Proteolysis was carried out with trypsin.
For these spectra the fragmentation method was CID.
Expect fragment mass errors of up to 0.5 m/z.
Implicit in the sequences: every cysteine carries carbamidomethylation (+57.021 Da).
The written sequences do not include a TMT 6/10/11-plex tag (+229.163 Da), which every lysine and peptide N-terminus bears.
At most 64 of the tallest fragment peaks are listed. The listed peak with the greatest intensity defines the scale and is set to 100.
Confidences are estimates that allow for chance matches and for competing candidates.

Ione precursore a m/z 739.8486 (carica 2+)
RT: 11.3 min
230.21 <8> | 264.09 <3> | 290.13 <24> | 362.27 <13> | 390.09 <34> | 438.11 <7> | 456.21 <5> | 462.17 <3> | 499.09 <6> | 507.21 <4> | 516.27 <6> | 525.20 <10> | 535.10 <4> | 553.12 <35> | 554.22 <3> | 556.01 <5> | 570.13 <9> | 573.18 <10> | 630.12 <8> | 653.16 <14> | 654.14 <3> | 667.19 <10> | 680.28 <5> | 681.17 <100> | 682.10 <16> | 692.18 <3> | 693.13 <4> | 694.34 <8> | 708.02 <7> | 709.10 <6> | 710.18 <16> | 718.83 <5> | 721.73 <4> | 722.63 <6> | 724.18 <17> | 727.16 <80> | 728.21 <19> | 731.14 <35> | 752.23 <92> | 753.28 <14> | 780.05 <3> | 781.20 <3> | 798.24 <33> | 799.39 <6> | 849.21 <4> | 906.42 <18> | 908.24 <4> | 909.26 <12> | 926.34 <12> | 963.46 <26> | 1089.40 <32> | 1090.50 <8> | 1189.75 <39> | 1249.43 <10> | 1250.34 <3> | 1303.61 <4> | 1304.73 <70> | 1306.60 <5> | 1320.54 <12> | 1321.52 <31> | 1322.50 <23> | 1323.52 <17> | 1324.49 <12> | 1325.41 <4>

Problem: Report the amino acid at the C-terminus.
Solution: R (arginine).

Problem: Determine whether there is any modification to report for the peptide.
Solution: No, there is none to report.

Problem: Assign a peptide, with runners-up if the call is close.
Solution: CYQAPGGPEDR (0.99)

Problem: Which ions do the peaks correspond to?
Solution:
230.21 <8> [n/a] | 264.09 <3> [n/a] | 290.13 <24> [y2] | 362.27 <13> [a1] | 390.09 <34> [b1] | 438.11 <7> [n/a] | 456.21 <5> [n/a] | 462.17 <3> [n/a] | 499.09 <6> [y4-NH3] | 507.21 <4> [n/a] | 516.27 <6> [y4] | 525.20 <10> [a2] | 535.10 <4> [b2-H2O] | 553.12 <35> [b2] | 554.22 <3> [b2 iso1] | 556.01 <5> [y5-NH3] | 570.13 <9> [n/a] | 573.18 <10> [y5] | 630.12 <8> [y6] | 653.16 <14> [a3] | 654.14 <3> [n/a] | 667.19 <10> [n/a] | 680.28 <5> [n/a] | 681.17 <100> [b3] | 682.10 <16> [b3 iso1] | 692.18 <3> [n/a] | 693.13 <4> [n/a] | 694.34 <8> [n/a] | 708.02 <7> [n/a] | 709.10 <6> [n/a] | 710.18 <16> [y7-NH3] | 718.83 <5> [n/a] | 721.73 <4> [n/a] | 722.63 <6> [n/a] | 724.18 <17> [a4] | 727.16 <80> [y7] | 728.21 <19> [y7 iso1] | 731.14 <35> [prec-H2O++] | 752.23 <92> [b4] | 753.28 <14> [b4 iso1] | 780.05 <3> [n/a] | 781.20 <3> [y8-NH3] | 798.24 <33> [y8] | 799.39 <6> [y8 iso1] | 849.21 <4> [b5] | 906.42 <18> [b6] | 908.24 <4> [y9-H2O] | 909.26 <12> [y9-NH3] | 926.34 <12> [y9] | 963.46 <26> [b7] | 1089.40 <32> [y10] | 1090.50 <8> [y10 iso1] | 1189.75 <39> [n/a] | 1249.43 <10> [n/a] | 1250.34 <3> [n/a] | 1303.61 <4> [n/a] | 1304.73 <70> [b10] | 1306.60 <5> [n/a] | 1320.54 <12> [n/a] | 1321.52 <31> [n/a] | 1322.50 <23> [n/a] | 1323.52 <17> [n/a] | 1324.49 <12> [n/a] | 1325.41 <4> [n/a]

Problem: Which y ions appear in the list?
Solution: y2, y4, y5, y6, y7, y8, y9 and y10.

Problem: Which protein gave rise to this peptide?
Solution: Thyroid receptor-interacting protein 6 (TRIP6, Q15654), residues 54 to 64.

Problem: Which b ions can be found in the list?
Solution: b1, b2, b3, b4, b5, b6, b7 and b10.

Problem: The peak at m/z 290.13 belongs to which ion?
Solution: Peak m/z 290.13 -> y2: the last 2 residues (DR), charge 1+.